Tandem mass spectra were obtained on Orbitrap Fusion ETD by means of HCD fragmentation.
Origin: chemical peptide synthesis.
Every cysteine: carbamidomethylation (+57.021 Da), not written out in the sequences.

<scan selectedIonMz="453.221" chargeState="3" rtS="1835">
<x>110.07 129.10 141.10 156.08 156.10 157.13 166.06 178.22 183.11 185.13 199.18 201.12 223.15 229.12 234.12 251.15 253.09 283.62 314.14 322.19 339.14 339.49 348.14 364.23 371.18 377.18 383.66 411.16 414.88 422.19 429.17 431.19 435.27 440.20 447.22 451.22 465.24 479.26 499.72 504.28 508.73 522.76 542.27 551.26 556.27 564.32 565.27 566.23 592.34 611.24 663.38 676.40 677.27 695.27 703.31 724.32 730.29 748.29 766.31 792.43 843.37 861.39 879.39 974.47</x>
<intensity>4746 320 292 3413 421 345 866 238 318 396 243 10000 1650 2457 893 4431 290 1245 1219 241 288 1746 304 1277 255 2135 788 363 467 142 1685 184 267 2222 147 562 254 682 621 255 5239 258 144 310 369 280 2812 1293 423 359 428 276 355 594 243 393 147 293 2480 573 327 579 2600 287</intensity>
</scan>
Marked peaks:
ion	m/z
y(1)	156.08
y(3)	314.14
y(4)	429.17
y(5)	566.23
y(5)^2	283.62
y(6)	695.27
y(6)^2	348.14
y(7)	766.31
y(7)^2	383.66
y(8)	879.39
y(8)^2	440.20
y(9)^2	508.73
y(9)^3	339.49
y(10)^2	565.27
y(10)^3	377.18
y(11)^3	414.88
b(2)	229.12
b(4)	479.26
b(5)	592.34
b(6)	663.38
b(7)	792.43
b(8)^2	465.24
b(9)^2	522.76
b(10)^2	551.26
y(4)-H2O	411.16
y(6)-H2O	677.27
y(6)-H2O^2	339.14
y(7)-H2O	748.29
y(8)-H2O	861.39
y(8)-H2O^2	431.19
y(9)-H2O^2	499.72
y(10)-H2O^2	556.27
a(2)	201.12
precursor-H2O^3	447.22
int(LA-CO)	157.13
int(LA)	185.13
int(LH-CO)	223.15
int(LH)	251.15
int(HD)	253.09
int(HLA)	322.19
int(ILH)	364.23
int(LHLA)	435.27
immonium H	110.07
Shortlist: {"DILHLAEHDGTH": "99%"}
PTMs: none | Molecular formula: C58H88N18O20 | Calculated mass: 1356.6422 Da | Explained intensity: 90% | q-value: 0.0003 | Neutral mass: 1356.641 Da | Specificity: one end was not made by the enzyme | Order not fixed by the main ion series: none